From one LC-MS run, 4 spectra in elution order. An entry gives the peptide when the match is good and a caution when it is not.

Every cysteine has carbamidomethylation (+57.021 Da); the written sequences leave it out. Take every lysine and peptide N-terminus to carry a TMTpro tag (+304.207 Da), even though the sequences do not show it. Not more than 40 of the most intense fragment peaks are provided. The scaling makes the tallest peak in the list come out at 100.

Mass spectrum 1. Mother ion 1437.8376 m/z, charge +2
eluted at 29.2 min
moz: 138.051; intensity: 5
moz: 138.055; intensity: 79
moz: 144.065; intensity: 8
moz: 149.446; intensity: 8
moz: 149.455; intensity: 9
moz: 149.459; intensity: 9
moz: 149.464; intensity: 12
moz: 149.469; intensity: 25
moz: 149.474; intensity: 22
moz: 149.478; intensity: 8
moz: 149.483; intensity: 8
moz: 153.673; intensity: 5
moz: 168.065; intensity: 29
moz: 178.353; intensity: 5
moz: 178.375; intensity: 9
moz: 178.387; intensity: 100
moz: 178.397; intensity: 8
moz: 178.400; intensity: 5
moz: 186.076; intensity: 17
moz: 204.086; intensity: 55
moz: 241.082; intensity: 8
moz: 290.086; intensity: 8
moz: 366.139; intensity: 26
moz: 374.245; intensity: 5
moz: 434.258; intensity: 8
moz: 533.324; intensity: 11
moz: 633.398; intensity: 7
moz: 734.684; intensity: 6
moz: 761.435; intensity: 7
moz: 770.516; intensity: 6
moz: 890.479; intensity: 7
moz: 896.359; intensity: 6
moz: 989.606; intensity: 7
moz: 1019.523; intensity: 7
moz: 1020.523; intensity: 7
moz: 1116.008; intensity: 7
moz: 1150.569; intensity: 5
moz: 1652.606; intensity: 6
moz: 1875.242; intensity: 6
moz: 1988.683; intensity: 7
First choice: none found

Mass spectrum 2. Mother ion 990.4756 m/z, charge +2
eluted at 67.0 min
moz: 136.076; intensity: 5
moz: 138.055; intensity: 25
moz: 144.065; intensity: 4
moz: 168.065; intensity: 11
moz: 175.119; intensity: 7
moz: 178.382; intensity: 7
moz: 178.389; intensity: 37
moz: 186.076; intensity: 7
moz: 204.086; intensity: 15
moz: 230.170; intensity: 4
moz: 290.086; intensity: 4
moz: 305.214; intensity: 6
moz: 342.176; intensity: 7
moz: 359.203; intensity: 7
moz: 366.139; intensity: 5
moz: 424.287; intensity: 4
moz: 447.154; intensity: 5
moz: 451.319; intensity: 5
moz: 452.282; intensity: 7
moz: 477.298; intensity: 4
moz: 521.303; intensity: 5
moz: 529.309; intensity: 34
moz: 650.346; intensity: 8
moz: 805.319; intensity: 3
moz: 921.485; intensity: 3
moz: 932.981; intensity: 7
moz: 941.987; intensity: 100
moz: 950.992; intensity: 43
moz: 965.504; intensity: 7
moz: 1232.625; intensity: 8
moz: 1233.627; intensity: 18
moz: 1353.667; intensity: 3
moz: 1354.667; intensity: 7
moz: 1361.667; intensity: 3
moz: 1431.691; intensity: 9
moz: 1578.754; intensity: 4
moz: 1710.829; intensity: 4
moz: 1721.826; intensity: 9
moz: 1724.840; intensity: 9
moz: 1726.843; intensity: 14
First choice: FS[Phospho]EPNTYIDGLPSR [90%]
Chemical formula: C79[13C]7H132N19[15N]2O30P; Calculated monoisotopic mass: 1978.9362 Da; Bond coverage: 6 of 13; Protein match: Actin filament-associated protein 1-like 2 (Afap1l2, Q5DTU0); Location: 483-496; Organism: Mus musculus
Marked peaks:
m/z 175.119: y1
m/z 359.203: y3
m/z 529.309: y5
m/z 1232.625: y11
m/z 1361.667: y12
m/z 452.282: b1
m/z 342.176: y3-NH3
m/z 521.303: b2-H3PO4
m/z 650.346: b3-H3PO4
m/z 1353.667: b9-H3PO4
m/z 424.287: a1
m/z 136.076: Y immonium
m/z 305.214: tag ion

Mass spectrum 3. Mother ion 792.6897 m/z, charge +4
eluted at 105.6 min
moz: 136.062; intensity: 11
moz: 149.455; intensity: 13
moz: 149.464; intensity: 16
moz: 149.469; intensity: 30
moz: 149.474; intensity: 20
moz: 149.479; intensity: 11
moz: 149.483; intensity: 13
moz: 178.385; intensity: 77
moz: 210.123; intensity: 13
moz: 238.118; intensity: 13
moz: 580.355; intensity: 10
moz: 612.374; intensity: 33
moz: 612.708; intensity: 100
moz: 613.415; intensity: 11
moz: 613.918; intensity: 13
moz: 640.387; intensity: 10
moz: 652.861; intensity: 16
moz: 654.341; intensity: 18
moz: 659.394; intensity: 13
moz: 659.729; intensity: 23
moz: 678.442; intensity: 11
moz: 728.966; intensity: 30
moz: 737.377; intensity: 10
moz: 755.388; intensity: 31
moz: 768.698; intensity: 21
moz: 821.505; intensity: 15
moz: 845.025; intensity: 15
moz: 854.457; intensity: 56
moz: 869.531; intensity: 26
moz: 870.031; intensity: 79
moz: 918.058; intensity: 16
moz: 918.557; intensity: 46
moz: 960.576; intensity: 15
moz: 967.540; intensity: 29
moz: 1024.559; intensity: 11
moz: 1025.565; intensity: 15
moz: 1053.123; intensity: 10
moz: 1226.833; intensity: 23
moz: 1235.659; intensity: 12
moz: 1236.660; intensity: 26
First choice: SFDTVIGAGT[Phospho]PPGQTEPLLVVRPK [90%]
Chemical formula: C128[13C]14H234N31[15N]4O43P; Calculated monoisotopic mass: 3166.7288 Da; Bond coverage: 8 of 23; Protein match: Pecanex-like protein 3 (Pcnx3, Q8VI59); Location: 361-384; Organism: Mus musculus
Marked peaks:
m/z 613.415: y8++
m/z 869.531: y13++
m/z 918.058: y14++
m/z 612.374: y14+++
m/z 654.341: b3
m/z 755.388: b4
m/z 854.457: b5
m/z 967.540: b6
m/z 1024.559: b7
m/z 737.377: b4-H2O
m/z 1235.659: b10-H3PO4
m/z 613.918: y8++ M+1

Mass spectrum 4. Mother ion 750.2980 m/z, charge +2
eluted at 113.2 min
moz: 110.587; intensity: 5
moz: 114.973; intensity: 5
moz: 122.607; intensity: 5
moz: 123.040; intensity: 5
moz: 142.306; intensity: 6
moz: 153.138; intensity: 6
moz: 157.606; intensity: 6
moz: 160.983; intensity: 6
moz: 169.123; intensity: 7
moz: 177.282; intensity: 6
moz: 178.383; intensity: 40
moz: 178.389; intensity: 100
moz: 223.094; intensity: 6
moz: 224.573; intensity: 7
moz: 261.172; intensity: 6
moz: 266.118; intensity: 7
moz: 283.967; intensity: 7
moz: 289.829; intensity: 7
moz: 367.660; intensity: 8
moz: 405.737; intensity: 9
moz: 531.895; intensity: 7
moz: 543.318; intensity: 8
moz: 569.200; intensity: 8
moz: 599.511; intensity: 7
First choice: no confident match

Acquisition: Organism: Mus musculus. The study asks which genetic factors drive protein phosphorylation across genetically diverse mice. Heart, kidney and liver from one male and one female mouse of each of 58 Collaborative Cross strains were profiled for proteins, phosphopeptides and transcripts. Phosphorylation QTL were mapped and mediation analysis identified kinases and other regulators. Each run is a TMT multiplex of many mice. Sample conditions: strain: Collaborative Cross strains (mixed in multiplex); material: kidney; treatment: fasted 6 hours; extract: Fe-NTA phosphopeptide enrichment; multiplexed samples: male and female mice of 58 Collaborative Cross strains plus pooled reference. For digestion, trypsin was used. Fragmentation technique: HCD.